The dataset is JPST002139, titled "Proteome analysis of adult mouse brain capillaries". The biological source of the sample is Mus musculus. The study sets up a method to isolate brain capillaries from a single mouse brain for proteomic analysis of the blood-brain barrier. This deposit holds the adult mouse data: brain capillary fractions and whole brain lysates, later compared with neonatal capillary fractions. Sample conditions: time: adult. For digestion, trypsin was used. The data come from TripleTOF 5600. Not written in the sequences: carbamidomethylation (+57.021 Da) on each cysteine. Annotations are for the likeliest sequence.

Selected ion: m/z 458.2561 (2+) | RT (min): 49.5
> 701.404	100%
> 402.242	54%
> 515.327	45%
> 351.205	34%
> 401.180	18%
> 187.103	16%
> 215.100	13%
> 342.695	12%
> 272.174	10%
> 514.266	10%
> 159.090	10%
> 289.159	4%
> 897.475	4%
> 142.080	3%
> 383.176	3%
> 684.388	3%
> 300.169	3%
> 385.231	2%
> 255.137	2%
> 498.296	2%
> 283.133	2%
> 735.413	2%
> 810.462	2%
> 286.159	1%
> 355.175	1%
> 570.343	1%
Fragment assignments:
- 289.159: y2+
- 402.242: y3+
- 515.327: y4+
- 701.404: y5+
- 351.205: y5++
- 215.100: b2+
- 401.180: b3+
- 514.266: b4+
- 498.296: y4-NH3+
- 342.695: y5-NH3++
- 187.103: a2+
- 272.174: int WI-CO
- 300.169: int WI
- 159.090: imm W
Peptide call: DVWILNR (99%)
PTMs: none
Calculated mass: 914.4974 Da
Backbone bonds with an ion: 4 of 6
Organism: Mus musculus
Order not shown by the fragments: D1-V2, N6-R7